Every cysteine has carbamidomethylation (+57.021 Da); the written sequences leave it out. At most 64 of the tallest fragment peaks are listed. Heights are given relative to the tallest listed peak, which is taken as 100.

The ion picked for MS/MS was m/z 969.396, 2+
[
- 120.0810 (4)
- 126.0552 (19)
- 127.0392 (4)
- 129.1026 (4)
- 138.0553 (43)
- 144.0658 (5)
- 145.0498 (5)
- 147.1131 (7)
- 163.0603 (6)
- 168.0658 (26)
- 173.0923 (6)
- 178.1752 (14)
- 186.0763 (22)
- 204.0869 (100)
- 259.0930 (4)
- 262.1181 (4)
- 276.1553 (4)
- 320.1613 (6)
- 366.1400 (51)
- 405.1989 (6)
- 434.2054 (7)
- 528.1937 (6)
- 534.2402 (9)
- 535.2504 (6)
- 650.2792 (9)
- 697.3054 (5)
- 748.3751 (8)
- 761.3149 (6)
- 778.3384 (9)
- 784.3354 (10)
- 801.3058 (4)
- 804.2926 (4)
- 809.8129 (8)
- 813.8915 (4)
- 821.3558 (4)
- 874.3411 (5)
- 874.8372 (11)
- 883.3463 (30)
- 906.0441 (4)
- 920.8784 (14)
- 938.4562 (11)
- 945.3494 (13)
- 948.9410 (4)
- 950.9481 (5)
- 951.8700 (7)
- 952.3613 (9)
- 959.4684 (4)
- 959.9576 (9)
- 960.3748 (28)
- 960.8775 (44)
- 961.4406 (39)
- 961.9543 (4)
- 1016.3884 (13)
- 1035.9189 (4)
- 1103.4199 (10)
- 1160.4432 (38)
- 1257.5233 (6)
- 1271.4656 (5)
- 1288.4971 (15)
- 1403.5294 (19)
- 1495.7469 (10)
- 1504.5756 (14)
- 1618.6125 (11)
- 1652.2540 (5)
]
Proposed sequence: unidentified
Precursor neutral mass: 1936.777 Da

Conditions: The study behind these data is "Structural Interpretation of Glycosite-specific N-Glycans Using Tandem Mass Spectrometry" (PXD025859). Experimental condition: organism: Mus musculus; material: brain; treatment: sialidase. For digestion, trypsin was used. The spectra come from Orbitrap Fusion Lumos, and fragmentation was by HCD.